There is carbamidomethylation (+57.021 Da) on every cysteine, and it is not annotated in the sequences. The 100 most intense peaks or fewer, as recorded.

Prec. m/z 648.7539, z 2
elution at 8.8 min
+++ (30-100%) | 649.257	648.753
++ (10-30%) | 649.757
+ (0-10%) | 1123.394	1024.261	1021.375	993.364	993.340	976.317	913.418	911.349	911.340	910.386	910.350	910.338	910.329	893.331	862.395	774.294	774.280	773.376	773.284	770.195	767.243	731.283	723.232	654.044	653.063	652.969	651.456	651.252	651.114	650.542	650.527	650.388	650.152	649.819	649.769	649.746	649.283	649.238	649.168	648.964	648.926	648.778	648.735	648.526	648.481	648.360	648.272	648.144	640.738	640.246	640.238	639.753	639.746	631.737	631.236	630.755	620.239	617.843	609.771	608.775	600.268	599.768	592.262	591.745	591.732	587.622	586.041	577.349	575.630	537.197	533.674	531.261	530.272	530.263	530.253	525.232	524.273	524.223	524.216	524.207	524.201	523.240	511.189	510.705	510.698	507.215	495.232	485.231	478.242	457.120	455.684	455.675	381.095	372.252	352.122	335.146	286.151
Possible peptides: {"GGGSQHY[Phospho]PEER": 0.99}
PTMs: phosphorylation on Y7
Elemental formula: C50H74N17O22P
Theoretical neutral mass: 1295.4932 Da
Precursor mass error: +0.0 ppm
Taxon: Homo sapiens
Measured neutral mass: 1295.493 Da
Peak labels:
286.151: y2-H2O
455.675: y6++
510.698: y7-H2O++
511.189: y7-NH3++
524.223: b6
530.253: y4
531.261: y4 isotope
591.732: y9++
599.768: p-H3PO4++
600.268: p-H3PO4++ isotope
620.239: y10++
639.746: p-H2O++
640.238: p-NH3++
640.738: p-NH3++ isotope
648.753: p++
767.243: b7
773.284: y5
774.294: y5 isotope
893.331: y6-NH3
910.350: y6
911.349: y6 isotope
976.317: b9-NH3
993.340: b9
1021.375: y7-NH3

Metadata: The sample is from Homo sapiens. Experimental condition: strain: HEK293T; material: cell lysate; extract: TiO2 phosphopeptide enrichment. Proteins were subjected to digestion with trypsin.